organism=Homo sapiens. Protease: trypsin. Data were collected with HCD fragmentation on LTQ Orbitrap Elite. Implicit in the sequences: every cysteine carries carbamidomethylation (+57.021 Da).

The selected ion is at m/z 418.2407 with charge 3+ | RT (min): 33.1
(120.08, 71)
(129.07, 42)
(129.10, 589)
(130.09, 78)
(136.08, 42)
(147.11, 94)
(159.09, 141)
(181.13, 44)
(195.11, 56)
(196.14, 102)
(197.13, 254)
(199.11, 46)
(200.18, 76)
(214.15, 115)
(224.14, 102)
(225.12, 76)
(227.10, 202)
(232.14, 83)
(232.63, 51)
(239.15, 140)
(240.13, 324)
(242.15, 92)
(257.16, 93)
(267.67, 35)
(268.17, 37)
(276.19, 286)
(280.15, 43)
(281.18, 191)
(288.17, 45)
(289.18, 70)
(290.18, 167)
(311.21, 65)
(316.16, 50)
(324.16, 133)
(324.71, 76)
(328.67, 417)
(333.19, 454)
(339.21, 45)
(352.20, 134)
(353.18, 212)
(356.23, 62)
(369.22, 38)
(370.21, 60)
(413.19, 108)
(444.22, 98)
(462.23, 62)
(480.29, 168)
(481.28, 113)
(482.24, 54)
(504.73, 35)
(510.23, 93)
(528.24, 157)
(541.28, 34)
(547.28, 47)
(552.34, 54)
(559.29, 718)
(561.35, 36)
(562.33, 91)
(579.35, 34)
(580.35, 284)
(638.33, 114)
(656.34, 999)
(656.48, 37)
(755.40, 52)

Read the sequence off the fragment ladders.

The precursor m/z of 418.2407 at charge 3+ translates to a neutral mass of 1251.700 Da.

Reading from the C-terminal end, the y series starts at water plus a proton (19.018):
y1 147.11: +128.09 = K
y2 333.19: +186.08 = W
y3 462.23: +129.04 = E
y4 559.29: +97.06 = P
y5 656.34: +97.05 = P
y6 755.40: +99.06 = V
Whole peptide (MH+) minus the last y ion: 497.31 = a stretch that the mass alone does not identify

The b series goes from the N-terminus, and its starting value is a proton (1.007):
b2 242.15: +241.14 = a mass that would fit L/I + Q
b3 370.21: +128.06 = Q

b 370.21 plus y 755.40 differs from the neutral mass plus two protons by 128.10 = K

So far the sequence reads [gap 241.14]QKVPPEWK, with masses in place of the unread parts.

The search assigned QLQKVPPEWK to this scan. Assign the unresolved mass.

241.14 Da is QL, whose residues add up to 241.143.
Peptide mass: 1251.698 Da (calculated).

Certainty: 99%
Matched peaks: 129.10 is y1-H2O; 130.09 is y1-NH3; 147.11 is y1; 159.09 is imm W; 195.11 is internal PP; 197.13 is internal VP; 199.11 is internal PE-CO; 214.15 is a2; 224.14 is b2-H2O; 225.12 is b2-NH3; 227.10 is internal PE; 242.15 is b2; 257.16 is internal QK; 280.15 is y4++; 290.18 is b5-H2O++; 316.16 is y2-NH3; 324.16 is internal PPE; 328.67 is y5++; 333.19 is y2; 352.20 is b3-H2O; 353.18 is b3-NH3; 356.23 is internal QKV; 370.21 is b3; 444.22 is y3-H2O; 462.23 is y3; 480.29 is b4-H2O; 481.28 is b4-NH3; 510.23 is internal PPEW; 559.29 is y4; 579.35 is b5-H2O; 580.35 is b5-NH3; 638.33 is y5-H2O; 656.34 is y5; 755.40 is y6